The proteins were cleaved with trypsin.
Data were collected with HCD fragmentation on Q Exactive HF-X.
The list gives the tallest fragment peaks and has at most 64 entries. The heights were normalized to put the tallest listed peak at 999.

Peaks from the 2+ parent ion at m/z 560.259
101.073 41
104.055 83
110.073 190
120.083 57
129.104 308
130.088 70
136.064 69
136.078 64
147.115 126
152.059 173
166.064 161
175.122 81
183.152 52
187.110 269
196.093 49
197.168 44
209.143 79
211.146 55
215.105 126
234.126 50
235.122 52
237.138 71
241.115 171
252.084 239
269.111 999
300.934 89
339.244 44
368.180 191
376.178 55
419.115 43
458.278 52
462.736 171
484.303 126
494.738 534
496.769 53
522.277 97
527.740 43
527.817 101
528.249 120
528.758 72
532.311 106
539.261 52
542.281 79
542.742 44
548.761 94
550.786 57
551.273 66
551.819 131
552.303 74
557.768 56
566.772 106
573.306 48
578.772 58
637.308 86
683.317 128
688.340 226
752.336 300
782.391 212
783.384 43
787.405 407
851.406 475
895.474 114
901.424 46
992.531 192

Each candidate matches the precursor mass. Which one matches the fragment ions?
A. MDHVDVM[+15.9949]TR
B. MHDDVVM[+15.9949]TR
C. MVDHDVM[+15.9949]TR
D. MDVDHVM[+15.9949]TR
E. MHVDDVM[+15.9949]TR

E = MHVDDVM[+15.9949]TR.

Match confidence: high, 99%
Ion assignments:
104.055: Imm-M
110.073: Imm-H
175.122: y1
241.115: a2
269.111: b2
368.180: b3
458.278: y4-CH4SO
462.736: y8-CH4SO++
494.738: y8++
522.277: y4
573.306: y5-CH4SO
637.308: y5
688.340: y6-CH4SO
752.336: y6
787.405: y7-CH4SO
851.406: y7